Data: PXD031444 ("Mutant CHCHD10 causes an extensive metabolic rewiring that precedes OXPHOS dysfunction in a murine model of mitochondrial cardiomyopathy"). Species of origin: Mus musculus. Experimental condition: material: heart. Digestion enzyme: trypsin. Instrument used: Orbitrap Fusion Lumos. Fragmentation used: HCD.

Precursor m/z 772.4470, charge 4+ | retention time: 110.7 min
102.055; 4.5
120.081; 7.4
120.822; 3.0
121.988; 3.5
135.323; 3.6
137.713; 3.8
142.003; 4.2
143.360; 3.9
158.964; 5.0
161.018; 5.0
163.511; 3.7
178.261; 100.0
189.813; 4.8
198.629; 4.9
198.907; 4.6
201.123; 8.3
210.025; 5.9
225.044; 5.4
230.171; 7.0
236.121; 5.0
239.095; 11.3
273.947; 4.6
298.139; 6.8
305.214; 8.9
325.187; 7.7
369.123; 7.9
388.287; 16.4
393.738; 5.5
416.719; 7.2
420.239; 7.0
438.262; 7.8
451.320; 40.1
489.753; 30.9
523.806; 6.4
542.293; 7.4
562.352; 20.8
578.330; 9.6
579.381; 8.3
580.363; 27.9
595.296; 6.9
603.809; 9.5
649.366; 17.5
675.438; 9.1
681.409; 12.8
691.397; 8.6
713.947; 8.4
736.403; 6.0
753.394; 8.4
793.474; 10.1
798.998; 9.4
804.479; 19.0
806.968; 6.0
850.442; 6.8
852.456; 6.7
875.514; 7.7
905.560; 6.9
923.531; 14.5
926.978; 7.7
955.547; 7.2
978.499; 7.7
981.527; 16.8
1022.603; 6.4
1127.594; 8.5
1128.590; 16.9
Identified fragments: 451.320 = y1, 580.363 = y2, 562.352 = y2-H2O, 649.366 = b3, 923.531 = y5, 681.409 = y3, 578.330 = b2, 675.438 = int(LEK(+304.21)), 305.214 = intact tag, 978.499 = b6, 905.560 = y10^2+, 850.442 = b5, 1022.603 = y6, 736.403 = b4, 102.055 = imm(E)
Call: (+304.21)-C(+57.02)IASNQVEALEK(+304.21)LVELTEK(+304.21) (prob. 99%)
PTMs: a TMTpro tag on the N-terminus, carbamidomethylation on C1, a TMTpro tag on K12 and a TMTpro tag on K19
Monoisotopic mass: 3085.7515 Da
Precursor error: +2.4 ppm
Intensity explained: 29%
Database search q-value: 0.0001
Source protein: Leucine-rich PPR motif-containing protein, mitochondrial (Lrpprc, Q6PB66)
Protein positions: 929-947
Precursor neutral mass: 3085.759 Da
Order not fixed by the main ion series: C1-I2, V7-A9, L10-L13, E15-L16